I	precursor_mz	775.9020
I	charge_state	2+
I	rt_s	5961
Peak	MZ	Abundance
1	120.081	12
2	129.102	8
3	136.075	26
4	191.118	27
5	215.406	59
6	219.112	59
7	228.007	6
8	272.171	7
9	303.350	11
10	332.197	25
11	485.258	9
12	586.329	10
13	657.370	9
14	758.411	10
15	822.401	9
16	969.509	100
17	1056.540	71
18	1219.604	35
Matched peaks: {"586.33": "y5", "657.37": "y6", "758.41": "y7", "969.51": "y9", "485.26": "y9++", "1056.54": "y10", "1219.60": "y11", "219.11": "b2", "332.20": "b3", "191.12": "a2", "120.08": "imm. F", "136.08": "imm. Y"}
Sequence: FALYSPNTASVNPR[+14.0157] [50%]

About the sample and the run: The sample material stems from Nautilia sp. PV-1. The sample: strain: PV-1; material: cells; genome: NZ_CP026530. Peptides were generated by digestion with trypsin. Instrument = Q Exactive HF.